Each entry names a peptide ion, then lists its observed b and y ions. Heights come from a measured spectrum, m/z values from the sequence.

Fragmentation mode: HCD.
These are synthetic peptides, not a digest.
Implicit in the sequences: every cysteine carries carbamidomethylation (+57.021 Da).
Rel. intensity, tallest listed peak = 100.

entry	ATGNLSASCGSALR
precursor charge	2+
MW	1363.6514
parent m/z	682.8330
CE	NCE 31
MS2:
173.092 17.87 "b2"
175.119 14.54 "y1"
230.114 2.42 "b3"
288.203 1.51 "y2"
344.156 16.31 "b4"
359.240 3.79 "y3"
375.682 0.47 "y7++"
411.200 0.92 "y8++"
446.272 2.74 "y4"
454.716 1.19 "y9++"
457.241 9.66 "b5"
503.294 8.87 "y5"
544.273 0.86 "b6"
596.791 0.44 "y12++"
615.310 1.62 "b7"
663.324 11.74 "y6"
750.356 40.50 "y7"
821.393 43.85 "y8"
908.425 100.00 "y9"
1021.510 18.29 "y10"
1135.552 4.05 "y11"
1190.547 0.16 "b13"
1192.574 8.00 "y12"

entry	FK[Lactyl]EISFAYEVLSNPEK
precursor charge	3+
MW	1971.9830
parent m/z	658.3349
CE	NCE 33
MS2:
147.113 23.12 "y1"
187.108 5.44 "y3++"
344.187 6.07 "y6++"
348.192 27.17 "b2"
373.208 100.00 "y3"
448.232 3.72 "b7++"
458.243 4.95 "y8++"
477.234 35.67 "b3"
487.251 22.14 "y4"
574.283 62.45 "y5"
575.293 17.97 "y10++"
590.318 10.53 "b4"
677.350 13.48 "b5"
687.367 87.50 "y6"
786.436 59.72 "y7"
824.419 22.49 "b6"
895.456 38.57 "b7"
915.478 37.13 "y8"
1078.542 14.37 "y9"

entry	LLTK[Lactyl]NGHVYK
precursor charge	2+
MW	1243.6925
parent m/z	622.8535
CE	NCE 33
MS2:
147.113 20.61 "y1"
227.175 36.91 "b2"
302.166 8.10 "y5++"
310.176 32.84 "y2"
328.223 3.52 "b3"
409.245 9.06 "y3"
459.246 7.30 "y7++"
509.769 26.66 "y8++"
546.303 7.70 "y4"
566.311 11.35 "y9++"
603.325 15.20 "y5"
717.368 48.22 "y6"
836.462 8.78 "b7"
917.484 34.81 "y7"
935.531 5.64 "b8"
1018.532 100.00 "y8"
1098.594 2.41 "b9"
1131.616 10.52 "y9"

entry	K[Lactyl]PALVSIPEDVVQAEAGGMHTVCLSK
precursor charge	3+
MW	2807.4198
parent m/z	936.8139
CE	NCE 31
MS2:
147.113 4.58 "y1"
234.145 4.72 "y2"
298.176 7.10 "b2"
347.229 6.83 "y3"
369.213 14.97 "b3"
482.297 10.94 "b4"
545.263 1.41 "y10++"
561.806 6.14 "b10++"
580.781 2.67 "y11++"
581.366 17.87 "b5"
606.328 0.80 "y5"
611.340 5.31 "b11++"
660.874 1.94 "b12++"
668.398 0.97 "b6"
760.422 1.09 "b14++"
781.482 10.44 "b7"
844.435 1.09 "y7"
917.483 1.00 "b18++"
965.953 100.00 "y18++"
1089.518 5.24 "y10"
1122.604 4.68 "b10"
1320.741 3.93 "b12"

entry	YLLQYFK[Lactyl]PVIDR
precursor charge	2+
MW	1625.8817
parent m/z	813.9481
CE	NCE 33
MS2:
175.119 45.14 "y1"
277.155 85.74 "b2"
290.146 6.32 "y2"
390.239 8.56 "b3"
403.230 6.94 "y3"
599.351 92.14 "y5"
799.467 33.72 "y6"
946.536 83.79 "y7"
1109.599 100.00 "y8"
1237.658 50.34 "y9"
1350.742 28.00 "y10"

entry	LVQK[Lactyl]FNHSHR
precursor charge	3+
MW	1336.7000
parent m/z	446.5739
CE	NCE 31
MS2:
175.119 72.22 "y1"
213.160 55.71 "b2"
268.638 13.61 "y4++"
325.660 10.85 "y5++"
341.218 6.22 "b3"
399.210 86.96 "y3"
499.252 72.61 "y7++"
513.772 0.22 "b8++"
536.269 46.36 "y4"
541.334 1.29 "b4"
563.281 100.00 "y8++"
582.301 0.89 "b9++"
612.815 87.99 "y9++"
650.312 34.62 "y5"
688.403 0.17 "b5"
797.380 59.62 "y6"
997.496 20.91 "y7"

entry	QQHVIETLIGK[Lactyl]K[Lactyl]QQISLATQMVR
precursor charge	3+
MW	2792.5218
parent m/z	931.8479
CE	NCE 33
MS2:
175.119 19.75 "y1"
257.124 6.30 "b2"
274.187 6.46 "y2"
394.183 10.10 "b3"
405.228 9.23 "y3"
493.252 10.04 "b4"
533.286 8.37 "y4"
606.336 6.67 "b5"
634.334 23.94 "y5"
705.371 34.69 "y6"
735.378 7.89 "b6"
760.428 1.62 "b12++"
818.455 21.45 "y7"
824.457 1.53 "b13++"
836.426 10.30 "b7"
888.486 5.49 "b14++"
905.487 100.00 "y8"
949.510 18.01 "b8"
1018.571 58.84 "y9"
1062.594 22.84 "b9"
1119.616 12.55 "b10"
1146.630 42.11 "y10"
1274.688 38.67 "y11"
1319.732 21.86 "b11"
1474.805 17.27 "y12"
1519.848 4.33 "b12"
1731.942 6.55 "y14"

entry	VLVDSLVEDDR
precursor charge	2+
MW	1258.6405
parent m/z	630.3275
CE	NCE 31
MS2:
175.119 42.36 "y1"
213.160 100.00 "b2"
290.146 29.64 "y2"
312.228 4.28 "b3"
405.173 9.81 "y3"
427.255 4.25 "b4"
514.287 6.59 "b5"
534.215 19.91 "y4"
580.793 0.25 "y10++"
627.371 1.93 "b6"
633.284 41.33 "y5"
726.440 0.10 "b7"
746.368 15.32 "y6"
833.400 40.23 "y7"
855.482 0.17 "b8"
948.427 64.99 "y8"
970.509 0.72 "b9"
1047.495 67.19 "y9"
1160.579 6.32 "y10"

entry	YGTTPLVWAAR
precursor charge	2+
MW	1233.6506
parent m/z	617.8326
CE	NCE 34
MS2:
175.119 32.69 "y1"
221.092 11.16 "b2"
246.156 5.21 "y2"
317.193 3.87 "y3"
322.140 12.30 "b3"
406.742 13.84 "y7++"
503.272 21.83 "y4"
602.341 16.27 "y5"
633.324 5.38 "b6"
715.425 10.31 "y6"
812.478 100.00 "y7"
913.525 8.91 "y8"
1071.595 9.37 "y10"

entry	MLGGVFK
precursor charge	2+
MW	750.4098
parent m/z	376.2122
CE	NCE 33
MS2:
147.113 43.46 "y1"
245.132 4.66 "b2"
254.150 1.02 "y5++"
294.181 100.00 "y2"
359.175 1.20 "b4"
393.250 7.20 "y3"
450.271 9.14 "y4"
507.293 62.26 "y5"
620.377 31.71 "y6"

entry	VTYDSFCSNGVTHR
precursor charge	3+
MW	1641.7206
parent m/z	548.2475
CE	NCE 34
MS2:
175.119 72.07 "y1"
201.123 69.63 "b2"
207.116 28.20 "y3++"
312.178 25.24 "y2"
385.699 2.98 "y7++"
413.226 71.58 "y3"
465.714 16.13 "y8++"
479.214 2.83 "b4"
512.294 13.57 "y4"
539.248 12.77 "y9++"
566.246 2.70 "b5"
569.315 56.15 "y5"
582.764 25.37 "y10++"
640.278 19.15 "y11++"
683.358 38.94 "y6"
713.314 8.81 "b6"
721.810 15.71 "y12++"
770.390 100.00 "y7"
772.333 21.84 "y13++"
930.421 99.85 "y8"
1077.489 28.64 "y9"
1164.521 32.54 "y10"
1279.548 33.74 "y11"

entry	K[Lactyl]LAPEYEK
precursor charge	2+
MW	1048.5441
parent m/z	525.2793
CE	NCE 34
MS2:
147.113 12.26 "y1"
276.155 7.70 "y2"
314.207 21.23 "b2"
333.161 2.70 "y5++"
385.245 35.08 "b3"
439.219 31.40 "y3"
568.261 6.58 "y4"
611.340 3.11 "b5"
665.314 72.75 "y5"
736.351 100.00 "y6"
774.403 1.01 "b6"
849.435 26.68 "y7"
903.446 0.53 "b7"

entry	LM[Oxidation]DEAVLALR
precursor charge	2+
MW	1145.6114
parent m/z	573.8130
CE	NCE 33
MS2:
175.119 100.00 "y1"
261.127 19.41 "b2"
288.203 15.77 "y2"
359.240 10.02 "y3"
376.154 6.12 "b3"
472.324 22.51 "y4"
505.196 5.04 "b4"
571.393 16.25 "y5"
642.430 43.31 "y6"
771.472 45.48 "y7"
886.499 93.90 "y8"
1033.535 6.88 "y9"

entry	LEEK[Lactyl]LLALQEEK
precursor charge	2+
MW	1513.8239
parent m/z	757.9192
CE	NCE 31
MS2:
147.113 54.98 "y1"
243.134 82.57 "b2"
276.155 33.23 "y2"
372.177 40.01 "b3"
405.198 16.58 "y3"
472.277 15.72 "y8++"
533.257 28.61 "y4"
572.293 51.66 "b4"
572.335 2.70 "y9++"
620.345 6.92 "b10++"
646.341 25.98 "y5"
701.377 11.69 "y11++"
717.378 100.00 "y6"
798.461 5.26 "b6"
830.462 89.65 "y7"
869.498 11.43 "b7"
943.546 39.53 "y8"
982.582 4.69 "b8"
1143.662 55.91 "y9"
1272.705 10.09 "y10"